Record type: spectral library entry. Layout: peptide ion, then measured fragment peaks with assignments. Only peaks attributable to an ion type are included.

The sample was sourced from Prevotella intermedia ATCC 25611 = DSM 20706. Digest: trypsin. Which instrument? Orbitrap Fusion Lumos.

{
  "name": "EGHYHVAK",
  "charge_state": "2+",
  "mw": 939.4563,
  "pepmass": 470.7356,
  "peak_list": {"84.044": [6, "E-H2O immonium"], "84.080": [36, "K-NH3 immonium"], "110.071": [66, "H immonium"], "129.102": [100, "y1-H2O"], "130.086": [56, "y1-NH3"], "147.113": [87, "y1"], "195.087": [12, "internal GH"], "200.139": [11, "y2-H2O"], "209.139": [13, "internal HV-CO"], "218.150": [71, "y2"], "237.134": [15, "internal HV"], "301.130": [26, "internal HY"], "303.624": [6, "b5-H2O^2"], "306.120": [38, "b3-H2O"], "312.630": [12, "b5^2"], "317.218": [17, "y3"], "324.130": [33, "b3"], "353.158": [8, "b6-H2O^2"], "362.164": [13, "b6^2"], "377.703": [34, "y6^2"], "400.198": [18, "internal YHV"], "406.215": [14, "y7^2"], "438.188": [8, "internal HYH"], "454.278": [23, "y4"], "459.199": [8, "a4"], "461.731": [64, "precursor-H2O^2"], "487.194": [17, "b4"], "596.259": [23, "a5"], "606.242": [55, "b5-H2O"], "617.341": [42, "y5"], "624.253": [44, "b5"], "695.326": [9, "a6"], "705.312": [23, "b6-H2O"], "723.321": [22, "b6"], "776.349": [10, "b7-H2O"], "794.360": [14, "b7"]}
}
Match probability: 99%

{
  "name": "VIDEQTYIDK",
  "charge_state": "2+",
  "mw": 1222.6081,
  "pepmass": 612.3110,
  "peak_list": {"86.096": [42, "L/I immonium"], "101.071": [6, "Q immonium"], "129.102": [23, "y1-H2O"], "130.086": [8, "y1-NH3"], "136.075": [13, "Y immonium"], "147.113": [19, "y1"], "185.165": [100, "a2"], "213.160": [23, "b2"], "262.140": [16, "y2"], "310.176": [6, "b3-H2O"], "328.186": [5, "b3"], "373.135": [6, "internal DEQ"], "375.224": [11, "y3"], "474.183": [9, "internal DEQT"], "538.287": [12, "y4"], "603.800": [5, "precursor-NH3^2"], "639.335": [12, "y5"], "767.395": [9, "y6"], "878.429": [4, "y7-H2O"], "896.435": [15, "y7"], "993.451": [7, "y8-H2O"], "1011.458": [88, "y8"], "1124.546": [10, "y9"]}
}
Match probability: 99%

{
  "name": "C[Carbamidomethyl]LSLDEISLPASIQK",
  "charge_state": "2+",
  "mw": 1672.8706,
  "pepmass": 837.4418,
  "peak_list": {"246.127": [91, "a2"], "274.122": [39, "b2"], "343.143": [37, "b3-H2O"], "361.154": [35, "b3"], "475.288": [17, "y4"], "643.378": [100, "y6"], "843.495": [32, "y8"], "956.585": [21, "y9"], "1200.645": [19, "y11"]}
}
Match probability: 99%

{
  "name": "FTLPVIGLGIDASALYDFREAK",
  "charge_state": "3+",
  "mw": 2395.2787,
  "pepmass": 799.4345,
  "peak_list": {"120.080": [39, "F immonium"], "129.102": [8, "y1-H2O"], "130.086": [8, "y1-NH3"], "136.075": [8, "Y immonium"], "143.117": [10, "internal IG-CO"], "147.112": [6, "y1"], "169.133": [85, "internal PV-CO"], "171.113": [10, "internal IG"], "183.149": [9, "internal LP-CO"], "197.128": [88, "internal PV"], "211.143": [10, "internal LP"], "218.150": [11, "y2"], "221.128": [42, "a2"], "228.135": [7, "internal GLG"], "231.113": [100, "b2-H2O"], "249.123": [37, "b2"], "286.139": [11, "internal GID"], "310.213": [34, "internal LPV"], "341.218": [8, "internal IGLG"], "344.197": [39, "b3-H2O"], "367.234": [36, "internal PVIG"], "480.319": [15, "internal PVIGL"], "537.339": [18, "internal PVIGLG"], "540.323": [8, "b5-H2O"], "650.363": [62, "y5"], "679.034": [17, "y19^3"], "693.338": [9, "y12^2"], "765.388": [20, "y6"], "778.395": [24, "y14^2"], "834.934": [12, "y15^2"], "863.445": [64, "y16^2"], "919.987": [66, "y17^2"], "928.454": [38, "y7"], "1018.049": [56, "y19^2"], "1041.536": [38, "y8"], "1112.579": [19, "y9"], "1199.605": [44, "y10"], "1270.642": [33, "y11"], "1385.673": [57, "y12"], "1555.779": [52, "y14"], "1725.885": [22, "y16"], "1726.887": [26, "y16 M+1"]}
}
Match probability: 99%

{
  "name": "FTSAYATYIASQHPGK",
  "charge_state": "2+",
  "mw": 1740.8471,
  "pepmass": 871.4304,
  "peak_list": {"110.071": [14, "H immonium"], "120.080": [61, "F immonium"], "129.102": [10, "y1-H2O"], "136.075": [41, "Y immonium"], "147.112": [9, "y1"], "204.134": [14, "y2"], "207.112": [10, "internal AY-CO"], "221.128": [41, "a2"], "231.112": [34, "b2-H2O"], "235.107": [15, "internal AY"], "235.119": [22, "internal HP"], "242.113": [29, "internal TSA-H2O"], "249.123": [38, "b2"], "260.124": [16, "internal TSA"], "301.187": [100, "y3"], "304.129": [10, "internal SAY-H2O"], "318.144": [89, "b3-H2O"], "322.140": [14, "internal SAY"], "336.155": [24, "b3"], "353.156": [16, "internal SQH"], "379.198": [9, "a4"], "389.182": [52, "b4-H2O"], "407.192": [20, "b4"], "420.235": [29, "y4-H2O"], "423.188": [11, "internal TSAY"], "424.193": [25, "internal ASQH"], "438.246": [47, "y4"], "449.238": [9, "internal ATYI"], "552.245": [15, "b5-H2O"], "566.303": [12, "y5"], "623.282": [11, "b6-H2O"], "653.337": [44, "y6"], "724.373": [74, "y7"], "837.457": [75, "y8"], "1000.519": [56, "y9"], "1101.567": [88, "y10"], "1154.593": [12, "y11-H2O"], "1172.603": [95, "y11"], "1317.654": [10, "y12-H2O"], "1335.667": [46, "y12"], "1406.701": [11, "y13"], "1493.738": [17, "y14"]}
}
Match probability: 99%

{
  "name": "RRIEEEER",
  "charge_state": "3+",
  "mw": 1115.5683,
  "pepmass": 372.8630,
  "peak_list": {"84.044": [19, "E-H2O immonium"], "86.096": [30, "L/I immonium"], "102.054": [58, "E immonium"], "112.086": [35, "R-NH3 immonium"], "148.595": [12, "b2-NH3^2"], "157.108": [28, "b2^2"], "158.092": [20, "y1-NH3"], "175.118": [100, "y1"], "241.081": [18, "internal EE-H2O"], "259.092": [11, "internal EE"], "278.171": [30, "b4^2"], "287.134": [13, "y2-NH3"], "296.182": [26, "b2-NH3"], "304.161": [69, "y2"], "313.209": [9, "b2"], "342.692": [26, "b5^2"], "407.215": [34, "b6^2"], "409.267": [34, "b3-NH3"], "415.194": [14, "y3-H2O"], "433.204": [44, "y3"], "471.735": [24, "b7^2"], "480.741": [44, "y7^2"], "538.308": [23, "b4-NH3"], "544.234": [12, "y4-H2O"], "562.247": [40, "y4"], "673.275": [20, "y5-H2O"], "691.287": [21, "y5"]}
}
Match probability: 99%